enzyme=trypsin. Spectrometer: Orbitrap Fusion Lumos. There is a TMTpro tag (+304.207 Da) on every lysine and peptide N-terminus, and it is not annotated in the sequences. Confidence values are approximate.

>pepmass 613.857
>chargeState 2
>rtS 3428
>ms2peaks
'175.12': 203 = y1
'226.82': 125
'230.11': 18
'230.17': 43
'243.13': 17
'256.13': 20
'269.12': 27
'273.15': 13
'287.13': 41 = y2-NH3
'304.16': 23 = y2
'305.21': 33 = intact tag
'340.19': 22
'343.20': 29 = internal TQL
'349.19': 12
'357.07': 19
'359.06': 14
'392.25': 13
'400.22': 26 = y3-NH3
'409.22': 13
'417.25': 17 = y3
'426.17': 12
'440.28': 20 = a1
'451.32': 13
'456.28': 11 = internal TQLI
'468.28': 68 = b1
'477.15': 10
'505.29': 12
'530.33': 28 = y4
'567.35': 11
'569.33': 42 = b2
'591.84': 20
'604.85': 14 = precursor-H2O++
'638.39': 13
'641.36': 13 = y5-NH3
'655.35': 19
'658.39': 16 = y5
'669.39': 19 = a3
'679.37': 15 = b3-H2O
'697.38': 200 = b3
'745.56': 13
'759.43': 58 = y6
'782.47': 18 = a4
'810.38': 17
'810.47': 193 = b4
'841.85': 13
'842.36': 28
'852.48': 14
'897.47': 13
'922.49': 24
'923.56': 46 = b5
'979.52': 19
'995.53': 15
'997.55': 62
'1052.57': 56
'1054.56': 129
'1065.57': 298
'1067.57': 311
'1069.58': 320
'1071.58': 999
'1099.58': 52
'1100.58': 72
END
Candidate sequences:
- YTQLIER 65%
- YTQIIER 35%
The I/L forms fit the peaks equally well.
Precursor neutral mass: 1225.699 Da